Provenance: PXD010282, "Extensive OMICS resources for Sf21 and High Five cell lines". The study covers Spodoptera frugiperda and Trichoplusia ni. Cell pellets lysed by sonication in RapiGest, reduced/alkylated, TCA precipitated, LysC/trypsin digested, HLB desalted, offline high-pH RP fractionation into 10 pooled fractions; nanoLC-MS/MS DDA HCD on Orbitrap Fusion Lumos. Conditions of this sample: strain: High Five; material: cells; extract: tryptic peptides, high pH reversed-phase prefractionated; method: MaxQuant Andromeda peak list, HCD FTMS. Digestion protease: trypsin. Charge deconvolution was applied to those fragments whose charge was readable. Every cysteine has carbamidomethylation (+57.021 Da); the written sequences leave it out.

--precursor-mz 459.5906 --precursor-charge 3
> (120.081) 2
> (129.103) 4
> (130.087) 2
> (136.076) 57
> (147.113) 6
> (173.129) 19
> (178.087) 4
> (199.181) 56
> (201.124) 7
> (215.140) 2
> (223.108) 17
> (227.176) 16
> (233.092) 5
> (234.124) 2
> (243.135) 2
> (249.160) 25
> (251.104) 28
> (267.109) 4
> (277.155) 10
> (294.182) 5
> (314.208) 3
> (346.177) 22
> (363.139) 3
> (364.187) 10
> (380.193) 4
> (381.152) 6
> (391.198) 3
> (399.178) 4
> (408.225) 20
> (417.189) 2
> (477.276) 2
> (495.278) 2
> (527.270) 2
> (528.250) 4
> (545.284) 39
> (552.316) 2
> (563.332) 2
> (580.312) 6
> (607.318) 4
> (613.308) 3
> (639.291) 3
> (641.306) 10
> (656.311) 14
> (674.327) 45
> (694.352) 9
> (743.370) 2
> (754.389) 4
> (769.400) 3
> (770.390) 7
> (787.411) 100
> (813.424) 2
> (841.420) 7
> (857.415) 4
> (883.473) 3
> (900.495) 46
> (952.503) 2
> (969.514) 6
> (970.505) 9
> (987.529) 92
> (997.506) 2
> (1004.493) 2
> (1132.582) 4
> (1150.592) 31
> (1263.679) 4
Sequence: ILYSILEHNFK - confident, 99%
Calculated mass: 1375.7500 Da
Matched intensity: 88%
Cleavages seen: 10 of 10
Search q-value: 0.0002
Species: Trichoplusia ni
Observed mass: 1375.750 Da
Residues the ladder does not order: none
Peak assignments: 120.081 [immonium F]; 129.103 [y1-H2O]; 130.087 [y1-NH3]; 136.076 [immonium Y]; 147.113 [y1]; 173.129 [internal-SI-CO]; 199.181 [a2]; 201.124 [internal-SI]; 215.140 [internal-LE-CO]; 223.108 [internal-YS-CO]; 227.176 [b2]; 233.092 [internal-YS-H2O]; 243.135 [internal-LE]; 251.104 [internal-YS]; 267.109 [internal-EH]; 277.155 [y2-NH3]; 294.182 [y2]; 314.208 [internal-SIL]; 346.177 [internal-LYS-H2O]; 363.139 [internal-EHN-H2O]; 364.187 [internal-LYS]; 380.193 [internal-LEH]; 381.152 [internal-EHN]; 391.198 [y3-NH3]; 399.178 [internal-HNF]; 408.225 [y3]; 477.276 [b4]; 527.270 [y4-H2O]; 545.284 [y4]; 607.318 [b10-NH3²⁺]; 656.311 [y5-H2O]; 674.327 [y5]; 769.400 [y6-H2O]; 770.390 [y6-NH3]; 787.411 [y6]; 883.473 [y7-NH3]; 900.495 [y7]; 969.514 [y8-H2O]; 970.505 [y8-NH3]; 987.529 [y8]; 1132.582 [y9-H2O]; 1150.592 [y9]; 1263.679 [y10]